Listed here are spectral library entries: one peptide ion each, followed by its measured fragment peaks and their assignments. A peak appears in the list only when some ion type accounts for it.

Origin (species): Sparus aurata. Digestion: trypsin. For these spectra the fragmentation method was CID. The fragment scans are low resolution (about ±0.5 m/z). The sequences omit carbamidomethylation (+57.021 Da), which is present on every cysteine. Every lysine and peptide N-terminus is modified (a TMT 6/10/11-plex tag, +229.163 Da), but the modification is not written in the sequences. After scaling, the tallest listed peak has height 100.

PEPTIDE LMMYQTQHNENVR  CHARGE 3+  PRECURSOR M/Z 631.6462
274.23 = 4 y2+
384.70 = 32 y6++
388.27 = 19 y3+
474.36 = 8 b2+
499.46 = 41 b6++ or y8++
517.29 = 15 y4+
605.40 = 45 b3+
606.37 = 13 b3+ 13C
688.98 = 16 b9++
753.40 = 16 b10++
768.48 = 100 y6+ or b4+
810.67 = 24 b11++
859.95 = 20 b12++
896.41 = 51 y7+ or b5+
997.49 = 37 y8+ or b6+
1125.53 = 23 y9+ or b7+
ID confidence: 99%